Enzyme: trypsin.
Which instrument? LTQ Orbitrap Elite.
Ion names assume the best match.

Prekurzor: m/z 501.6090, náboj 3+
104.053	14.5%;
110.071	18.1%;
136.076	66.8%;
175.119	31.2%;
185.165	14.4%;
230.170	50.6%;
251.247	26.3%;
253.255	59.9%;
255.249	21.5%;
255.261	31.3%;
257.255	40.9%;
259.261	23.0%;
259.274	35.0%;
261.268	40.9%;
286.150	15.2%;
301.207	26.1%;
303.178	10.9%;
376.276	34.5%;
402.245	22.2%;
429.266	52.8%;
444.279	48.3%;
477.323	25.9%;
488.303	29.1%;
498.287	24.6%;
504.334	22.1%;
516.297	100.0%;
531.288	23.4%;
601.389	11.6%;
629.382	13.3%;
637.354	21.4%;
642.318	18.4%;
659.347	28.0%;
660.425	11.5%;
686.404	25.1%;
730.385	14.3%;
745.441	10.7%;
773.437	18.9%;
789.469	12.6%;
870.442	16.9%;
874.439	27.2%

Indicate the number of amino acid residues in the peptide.
Peptide length = 12 residues.

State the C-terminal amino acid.
Arginine, i.e. R.

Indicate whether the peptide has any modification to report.
Yes. On the peptide: a TMT 6/10/11-plex tag on the N-terminus.

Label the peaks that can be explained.
- 175.119: y(1)+
- 303.178: y(2)+
- 402.245: y(3)+
- 531.288: y(4)+
- 659.347: y(5)+
- 730.385: y(6)+
- 874.439: y(8)+
- 301.207: b(1)+
- 429.266: b(2)+
- 516.297: b(3)+
- 629.382: b(4)+
- 686.404: b(5)+
- 773.437: b(6)+
- 286.150: y(2)-NH3+
- 642.318: y(5)-NH3+
- 498.287: b(3)-H2O+
- 488.303: a(3)+
- 601.389: a(4)+
- 745.441: a(6)+
- 230.170: intact tag

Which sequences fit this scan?
* [TMT6plex]-AQSLGSAQEVQR	near certain

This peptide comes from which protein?
Spectrin alpha (MGAL_10B045158, A0A8B6D810), residues 1185 to 1196.

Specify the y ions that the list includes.
y1, y2, y3, y4, y5, y6 and y8.

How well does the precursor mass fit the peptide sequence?
Calculation gives m/z 501.6090, hence an error of 0.0 ppm.